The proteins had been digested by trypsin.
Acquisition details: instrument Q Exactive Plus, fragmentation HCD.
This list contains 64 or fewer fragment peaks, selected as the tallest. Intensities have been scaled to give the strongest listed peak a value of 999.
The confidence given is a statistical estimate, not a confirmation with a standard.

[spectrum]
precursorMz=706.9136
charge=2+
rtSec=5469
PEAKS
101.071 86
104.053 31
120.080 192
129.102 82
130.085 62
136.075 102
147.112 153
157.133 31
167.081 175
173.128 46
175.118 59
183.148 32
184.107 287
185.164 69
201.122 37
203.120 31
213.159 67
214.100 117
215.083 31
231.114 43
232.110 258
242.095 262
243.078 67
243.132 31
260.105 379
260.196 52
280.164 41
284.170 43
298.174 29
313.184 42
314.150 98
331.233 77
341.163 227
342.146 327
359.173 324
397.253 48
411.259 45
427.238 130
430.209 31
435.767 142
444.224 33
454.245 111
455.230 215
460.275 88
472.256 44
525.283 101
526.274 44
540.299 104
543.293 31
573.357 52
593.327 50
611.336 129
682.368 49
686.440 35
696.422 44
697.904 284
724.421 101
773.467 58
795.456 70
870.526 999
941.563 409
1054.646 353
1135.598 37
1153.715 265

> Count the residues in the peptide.
It has 13 residues.

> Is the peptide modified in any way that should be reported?
No.

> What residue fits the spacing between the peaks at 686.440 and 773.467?
That is a gap of 87.027, so it matches serine (S) (residue mass 87.032).

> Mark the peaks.
870.526 = y8, 941.563 = y9, 260.105 = b2, 1054.646 = y10, 342.146 = b3-17, 359.173 = b3, 697.904 = prec-18^2, 1153.715 = y11, 242.095 = b2-18, 232.110 = a2, 341.163 = b3-18, 455.230 = b4-17, 147.112 = y1, 435.767 = y8^2, 611.336 = int. PSLLEA, 454.245 = b4-18, 540.299 = int. PSLLE, 525.283 = b5-18, 460.275 = y4, 101.071 = a1, 129.102 = y1-18, 331.233 = y3, 185.164 = int. VL-28, 213.159 = int. VL, 243.078 = b2-17, 130.085 = y1-17, 773.467 = y7, 573.357 = y5, 260.196 = y2, 173.128 = int. SL-28, 411.259 = int. PSLL, 472.256 = b4, 231.114 = int. MV, 280.164 = int. PSL-18, 201.122 = int. SL, 686.440 = y6, 243.132 = int. LE, 104.053 = M immonium, 543.293 = b5, 203.120 = int. MV-28, 298.174 = int. PSL

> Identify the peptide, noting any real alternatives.
1. QMVLAPSLLEALK (confidence 99%)